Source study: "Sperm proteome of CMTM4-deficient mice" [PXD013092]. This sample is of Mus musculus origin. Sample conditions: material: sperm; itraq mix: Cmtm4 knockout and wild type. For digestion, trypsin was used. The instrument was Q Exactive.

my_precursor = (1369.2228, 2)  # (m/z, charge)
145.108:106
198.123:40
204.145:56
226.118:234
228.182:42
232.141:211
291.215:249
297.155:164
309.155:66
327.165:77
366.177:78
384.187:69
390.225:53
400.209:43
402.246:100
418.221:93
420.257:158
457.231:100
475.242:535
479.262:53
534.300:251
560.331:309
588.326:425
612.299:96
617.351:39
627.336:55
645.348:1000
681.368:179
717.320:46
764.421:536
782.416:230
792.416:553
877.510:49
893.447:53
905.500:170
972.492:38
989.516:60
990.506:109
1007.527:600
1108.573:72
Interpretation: [iTRAQ4plex]-SWGLGFLPQASIDLTPQTFNEK[iTRAQ4plex], secure, 99%
Modified residues: an iTRAQ 4-plex tag on the N-terminus and an iTRAQ 4-plex tag on K22
Molecular formula: C121[13C]6H193N29[15N]2O36
Calculated mass: 2736.4367 Da
Precursor mass error: -2.0 ppm
Matched intensity: 97%
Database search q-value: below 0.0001
Taxon: Mus musculus
Peak identities: {"whole tag": 145.108, "PQ-CO internal": 198.123, "a1": 204.145, "PQ internal": 226.118, "b1": 232.141, "y1": 291.215, "PQA internal": 297.155, "TPQ-H2O internal": 309.155, "TPQ internal": 327.165, "PQAS internal": 384.187, "a2": 390.225, "b2-H2O": 400.209, "y2-H2O": 402.246, "b2": 418.221, "y2": 420.257, "b3-H2O": 457.231, "b3": 475.242, "y3": 534.300, "a4": 560.331, "b4": 588.326, "PQASID internal": 612.299, "a5": 617.351, "b5-H2O": 627.336, "b5": 645.348, "y4": 681.368, "PQTFNE internal": 717.320, "a6": 764.421, "y5": 782.416, "b6": 792.416, "a7": 877.510, "y6-NH3": 893.447, "b7": 905.500, "y7-H2O": 989.516, "y7-NH3": 990.506, "y7": 1007.527, "y8": 1108.573}